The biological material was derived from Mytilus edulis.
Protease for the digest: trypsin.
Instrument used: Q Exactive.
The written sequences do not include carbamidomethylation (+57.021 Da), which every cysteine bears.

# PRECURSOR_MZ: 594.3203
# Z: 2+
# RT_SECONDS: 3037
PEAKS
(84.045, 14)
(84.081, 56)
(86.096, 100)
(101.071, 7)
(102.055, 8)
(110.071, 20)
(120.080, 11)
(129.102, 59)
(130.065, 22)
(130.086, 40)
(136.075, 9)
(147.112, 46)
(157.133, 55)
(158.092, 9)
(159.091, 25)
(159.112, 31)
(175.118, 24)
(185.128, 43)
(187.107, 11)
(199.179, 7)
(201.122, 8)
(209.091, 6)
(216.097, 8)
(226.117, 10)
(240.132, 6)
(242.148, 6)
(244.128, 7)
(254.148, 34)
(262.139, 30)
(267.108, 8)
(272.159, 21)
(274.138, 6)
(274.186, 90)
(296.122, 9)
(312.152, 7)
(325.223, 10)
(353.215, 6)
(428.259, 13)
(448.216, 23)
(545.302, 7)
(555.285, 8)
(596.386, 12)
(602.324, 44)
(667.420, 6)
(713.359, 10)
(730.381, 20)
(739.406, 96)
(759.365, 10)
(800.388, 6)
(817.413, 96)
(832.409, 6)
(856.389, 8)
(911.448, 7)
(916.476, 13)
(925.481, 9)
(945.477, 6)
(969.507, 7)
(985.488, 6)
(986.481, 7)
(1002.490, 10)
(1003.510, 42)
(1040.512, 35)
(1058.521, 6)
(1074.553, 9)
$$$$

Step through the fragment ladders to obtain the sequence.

For precursor m/z 594.3203 and charge 2+: neutral mass 1186.626 Da.

y series, C-terminal residue first, counted from water plus a proton (19.018):
y1 175.118: +156.100 = R
y2 274.186: +99.068 = V
y(n) 545.302: +271.116 = a mass that would fit D + R
y(n) 602.324: +57.022 = G
y(n) 730.381: +128.057 = Q
y(n) 817.413: +87.032 = S
y(n) 916.476: +99.063 = V
y(n) 1003.510: +87.034 = S
y(n) 1074.553: +71.043 = A
What is left from the last y ion to MH+: 113.08 = L/I

b series, reading in from the N-terminus, initial value a proton (1.007):
b2 185.128: +184.121 = a mass that would fit A + L/I
b3 272.159: +87.031 = S

The steps fix LASVSQG<gap 271.116>VR, where a mass stands for residues that they leave open. I and L are not distinguished.

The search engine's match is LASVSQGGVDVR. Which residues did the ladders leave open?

271.116 Da is GVD, whose residues add up to 271.117.
Calculated mass 1186.631 Da; observed 1186.626 Da.

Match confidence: 99%
Fragment annotation: imm Q-17 at 84.045 | imm L/I at 86.096 | imm Q at 101.071 | a2 at 157.133 | y1-17 at 158.092 | int(SV-28) at 159.112 | y1 at 175.118 | b2 at 185.128 | int(SV) at 187.107 | int(SQ) at 216.097 | b3-18 at 254.148 | b3 at 272.159 | int(SVS) at 274.138 | y2 at 274.186 | b4-18 at 353.215 | y5 at 545.302 | y6 at 602.324 | y7-17 at 713.359 | y7 at 730.381 | y8-17 at 800.388 | y8 at 817.413 | y9 at 916.476 | y10-17 at 986.481 | y10 at 1003.510 | y11 at 1074.553